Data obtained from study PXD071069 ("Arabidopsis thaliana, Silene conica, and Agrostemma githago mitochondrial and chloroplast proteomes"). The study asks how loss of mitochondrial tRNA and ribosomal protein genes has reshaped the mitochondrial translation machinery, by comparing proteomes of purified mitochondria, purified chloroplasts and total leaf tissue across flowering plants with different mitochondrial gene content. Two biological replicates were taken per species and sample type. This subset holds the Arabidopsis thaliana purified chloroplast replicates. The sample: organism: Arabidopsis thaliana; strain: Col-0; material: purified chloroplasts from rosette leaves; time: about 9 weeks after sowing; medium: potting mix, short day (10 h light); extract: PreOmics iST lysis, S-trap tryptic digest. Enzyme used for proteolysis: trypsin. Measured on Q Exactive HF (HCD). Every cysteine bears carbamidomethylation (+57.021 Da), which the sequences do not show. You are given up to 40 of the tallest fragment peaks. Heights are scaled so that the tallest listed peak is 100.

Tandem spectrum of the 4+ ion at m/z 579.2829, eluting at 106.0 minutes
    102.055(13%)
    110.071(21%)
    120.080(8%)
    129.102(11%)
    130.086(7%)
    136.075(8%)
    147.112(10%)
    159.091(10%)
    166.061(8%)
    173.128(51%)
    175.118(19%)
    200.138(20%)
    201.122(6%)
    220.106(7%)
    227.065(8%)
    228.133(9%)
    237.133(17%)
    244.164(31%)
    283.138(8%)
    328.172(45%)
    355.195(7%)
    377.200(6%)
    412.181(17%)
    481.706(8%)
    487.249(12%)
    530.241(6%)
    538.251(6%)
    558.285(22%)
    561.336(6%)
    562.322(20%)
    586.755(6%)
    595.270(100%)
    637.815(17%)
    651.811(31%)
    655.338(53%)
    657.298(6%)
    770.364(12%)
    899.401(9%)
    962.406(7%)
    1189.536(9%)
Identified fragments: 147.11 y1 | 244.16 y2 | 487.25 y4 | 558.29 y5 | 655.34 y6 | 328.17 y6(2+) | 770.36 y7 | 899.40 y8 | 228.13 b2 | 1189.54 b10 | 595.27 b10(2+) | 651.81 b11(2+) | 129.10 y1-H2O | 130.09 y1-NH3 | 355.20 y3-H2O | 586.76 b10-NH3(2+) | 200.14 a2 | 173.13 internal LS-CO | 201.12 internal LS | 283.14 internal PAN | 412.18 internal PANE | 102.06 Imm-E | 110.07 Imm-H | 159.09 Imm-W
ID: NLWHLSHEGDLLEDPANEPK, 99%
PTMs: none
Precursor error: -0.0 ppm
Backbone bonds with an ion: 10 of 19
Residues whose order the peaks leave open: N1-L2, W3-D10, N17-E18